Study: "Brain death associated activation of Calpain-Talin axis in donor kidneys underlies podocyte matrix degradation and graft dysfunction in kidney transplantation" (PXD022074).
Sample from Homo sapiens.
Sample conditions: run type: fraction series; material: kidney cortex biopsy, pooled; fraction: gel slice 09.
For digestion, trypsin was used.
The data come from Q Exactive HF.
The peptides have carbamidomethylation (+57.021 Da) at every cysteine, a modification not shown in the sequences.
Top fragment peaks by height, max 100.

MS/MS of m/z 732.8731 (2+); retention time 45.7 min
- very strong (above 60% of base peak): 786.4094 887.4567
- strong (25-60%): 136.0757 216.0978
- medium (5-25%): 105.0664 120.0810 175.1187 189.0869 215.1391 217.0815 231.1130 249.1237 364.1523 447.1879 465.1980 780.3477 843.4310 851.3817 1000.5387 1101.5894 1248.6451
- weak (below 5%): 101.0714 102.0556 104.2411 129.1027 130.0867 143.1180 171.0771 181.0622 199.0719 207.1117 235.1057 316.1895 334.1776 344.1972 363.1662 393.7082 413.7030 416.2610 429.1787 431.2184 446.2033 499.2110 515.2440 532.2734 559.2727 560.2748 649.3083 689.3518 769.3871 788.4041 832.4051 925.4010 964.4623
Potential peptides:
- SQ[+0.9840]FTITPGSEQIR (98%)
Modifications: deamidation on Q2; Molecular formula: C63H101N17O23; Precursor error: +4.1 ppm; Share of listed intensity explained: 69%; Backbone bonds with an ion: 8 of 12; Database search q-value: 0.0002; From protein: Aconitate hydratase, mitochondrial (ACO2, Q99798); Position in protein: 412-424; Species: Homo sapiens; Measured neutral mass: 1463.732 Da
Peak identities: 175.1187 [y1 +R], 416.2610 [y3 +QI], 689.3518 [y6 +GSE], 786.4094 [y7 +P], 393.7082 [y7²⁺], 887.4567 [y8 +T], 1000.5387 [y9 +I], 1101.5894 [y10 +T], 1248.6451 [y11 +F], 217.0815 [b2 +SQ[+0.9840]], 364.1523 [b3 +F], 465.1980 [b4 +T], 769.3871 [y7-NH3], 199.0719 [b2-H2O], 447.1879 [b4-H2O], 560.2748 [b5-H2O], 189.0869 [a2], 215.1391 [internal-TI], 231.1130 [internal-FT-H2O], 249.1237 [internal-FT], 499.2110 [internal-PGSEQ], 101.0714 [imm Q], 102.0556 [imm E], 120.0810 [imm F]